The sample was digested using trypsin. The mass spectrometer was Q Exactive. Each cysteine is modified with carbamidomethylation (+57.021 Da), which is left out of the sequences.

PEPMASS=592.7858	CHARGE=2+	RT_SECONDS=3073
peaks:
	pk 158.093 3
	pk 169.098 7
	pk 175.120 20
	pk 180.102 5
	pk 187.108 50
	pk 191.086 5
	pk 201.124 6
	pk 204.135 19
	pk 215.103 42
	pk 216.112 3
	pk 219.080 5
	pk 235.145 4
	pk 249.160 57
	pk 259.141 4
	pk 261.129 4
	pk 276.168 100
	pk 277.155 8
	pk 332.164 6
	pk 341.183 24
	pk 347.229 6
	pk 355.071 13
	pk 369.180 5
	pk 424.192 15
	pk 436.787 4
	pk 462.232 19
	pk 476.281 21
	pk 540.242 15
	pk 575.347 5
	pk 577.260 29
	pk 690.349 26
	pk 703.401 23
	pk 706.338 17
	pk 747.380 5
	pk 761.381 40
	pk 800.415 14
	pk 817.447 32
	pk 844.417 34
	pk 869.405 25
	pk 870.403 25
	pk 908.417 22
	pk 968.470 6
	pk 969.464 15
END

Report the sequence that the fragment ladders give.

The precursor at m/z 592.7858, charge 2+, has a neutral mass of 1183.557 Da.

y ions read from the C-terminal end; the starting point is water plus a proton (19.018):
y1 175.120: +156.102 = R
y2 276.168: +101.048 = T
y(n) 462.232: +186.064 = a gap, perhaps W, or A + D, or E + G
y(n) 577.260: +115.028 = D
y(n) 690.349: +113.089 = L/I
y(n) 761.381: +71.032 = A
y(n) 908.417: +147.036 = M(+15.99)
Intact peptide (MH+) less the final y ion: 276.15 = a gap, perhaps L/I + Y

Take a proton (1.007) as the start and read the b series from the N-terminus:
b2 277.155: +276.148 = a gap, perhaps L/I + Y
b3 424.192: +147.037 = M(+15.99)

Sequence with mass gaps: (276.148 Da)M(ox)ALD(186.064 Da)TR. Any L could be I.

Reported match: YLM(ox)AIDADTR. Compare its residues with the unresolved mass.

- YL: calculated 276.147, observed 276.148
- AD: calculated 186.064, observed 186.064
The whole peptide comes to 1183.554 Da, against 1183.557 measured.

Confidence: 99%
Assignments: 158.093 (y_1-NH3) | 175.120 (y_1) | 191.086 (internal M(ox)A-CO) | 219.080 (internal M(ox)A) | 249.160 (a_2) | 261.129 (internal LM(ox)) | 276.168 (y_2) | 277.155 (b_2) | 332.164 (internal LM(ox)A) | 424.192 (b_3) | 462.232 (y_4) | 577.260 (y_5) | 690.349 (y_6) | 761.381 (y_7) | 844.417 (y_8-CH4SO) | 908.417 (y_8)